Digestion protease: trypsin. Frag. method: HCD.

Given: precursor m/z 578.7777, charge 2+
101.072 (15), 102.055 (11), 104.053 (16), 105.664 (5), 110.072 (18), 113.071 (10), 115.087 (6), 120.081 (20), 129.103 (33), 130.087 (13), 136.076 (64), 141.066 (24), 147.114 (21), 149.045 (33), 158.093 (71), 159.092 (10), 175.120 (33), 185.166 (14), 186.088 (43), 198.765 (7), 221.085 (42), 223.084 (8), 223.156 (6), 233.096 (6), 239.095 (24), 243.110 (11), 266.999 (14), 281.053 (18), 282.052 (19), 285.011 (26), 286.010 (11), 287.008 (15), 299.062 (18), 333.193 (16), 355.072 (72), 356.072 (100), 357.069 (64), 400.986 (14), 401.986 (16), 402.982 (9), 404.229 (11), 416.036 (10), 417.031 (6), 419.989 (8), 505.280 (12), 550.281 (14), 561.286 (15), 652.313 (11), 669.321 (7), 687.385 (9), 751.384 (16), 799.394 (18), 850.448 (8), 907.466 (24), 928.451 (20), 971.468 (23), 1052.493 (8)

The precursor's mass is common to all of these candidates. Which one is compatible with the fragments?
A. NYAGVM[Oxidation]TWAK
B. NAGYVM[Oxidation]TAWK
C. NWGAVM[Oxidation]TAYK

B, NAGYVM[Oxidation]TAWK.

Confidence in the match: near certain, 99%
Annotated peaks:
104.053,immonium M
129.103,y1-H2O
130.087,y1-NH3
136.076,immonium Y
147.114,y1
158.093,a2
159.092,immonium W
186.088,b2
243.110,b3
333.193,y2
404.229,y3
505.280,y4
652.313,y5
687.385,y6-CH4SO
751.384,y6
850.448,y7-CH4SO
907.466,y8-CH4SO
971.468,y8